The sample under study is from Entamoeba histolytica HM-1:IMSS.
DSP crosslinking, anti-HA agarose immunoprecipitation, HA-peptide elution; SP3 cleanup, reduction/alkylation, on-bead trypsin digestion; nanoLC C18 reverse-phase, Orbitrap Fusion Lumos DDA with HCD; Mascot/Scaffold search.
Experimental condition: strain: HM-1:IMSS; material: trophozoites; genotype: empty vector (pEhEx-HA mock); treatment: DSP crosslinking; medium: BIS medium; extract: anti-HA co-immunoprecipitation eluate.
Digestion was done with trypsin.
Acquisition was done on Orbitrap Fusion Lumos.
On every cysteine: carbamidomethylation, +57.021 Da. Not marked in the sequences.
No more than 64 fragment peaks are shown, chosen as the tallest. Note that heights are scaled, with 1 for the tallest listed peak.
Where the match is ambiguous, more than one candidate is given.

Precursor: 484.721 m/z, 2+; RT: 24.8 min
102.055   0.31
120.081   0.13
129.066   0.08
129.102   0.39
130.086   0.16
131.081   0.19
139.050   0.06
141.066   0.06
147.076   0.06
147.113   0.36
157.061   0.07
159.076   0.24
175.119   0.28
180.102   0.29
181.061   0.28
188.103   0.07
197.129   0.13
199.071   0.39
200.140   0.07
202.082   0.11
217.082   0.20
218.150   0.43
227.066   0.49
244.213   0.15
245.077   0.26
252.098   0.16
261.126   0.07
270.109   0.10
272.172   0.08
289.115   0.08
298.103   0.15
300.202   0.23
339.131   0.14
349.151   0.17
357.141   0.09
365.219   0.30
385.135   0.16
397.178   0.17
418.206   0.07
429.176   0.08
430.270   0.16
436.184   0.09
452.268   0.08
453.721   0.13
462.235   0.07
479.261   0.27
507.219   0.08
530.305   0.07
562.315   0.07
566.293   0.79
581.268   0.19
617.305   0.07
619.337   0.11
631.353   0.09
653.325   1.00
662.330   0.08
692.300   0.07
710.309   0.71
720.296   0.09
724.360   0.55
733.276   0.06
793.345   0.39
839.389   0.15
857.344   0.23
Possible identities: {"EDASSNFAK": "firm, 99%"}
Modifications: none
Intensity explained: 56%
Bond coverage: 8 of 8
Precursor neutral mass: 967.427 Da
Fragment ions: 147.113 -> y1 | 218.150 -> y2 | 365.219 -> y3 | 479.261 -> y4 | 566.293 -> y5 | 653.325 -> y6 | 724.360 -> y7 | 839.389 -> y8 | 245.077 -> b2 | 129.102 -> y1-H2O | 130.086 -> y1-NH3 | 200.140 -> y2-H2O | 462.235 -> y4-NH3 | 227.066 -> b2-H2O | 298.103 -> b3-H2O | 385.135 -> b4-H2O | 733.276 -> b7-H2O | 102.055 -> a1 | 217.082 -> a2 | 131.081 -> internal AS-CO | 141.066 -> internal AS-H2O | 159.076 -> internal AS | 202.082 -> internal SN | 289.115 -> internal SSN | 349.151 -> internal SNF | 436.184 -> internal SSNF | 120.081 -> imm(F)
Apparently also in the isolation window: IM(ox)EYNER, charge 2, m/z 485.72; its peaks: 175.119 -> y1 | 261.126 -> b2 | 418.206 -> y3 | 581.268 -> y4 | 710.309 -> y5 | 857.344 -> y6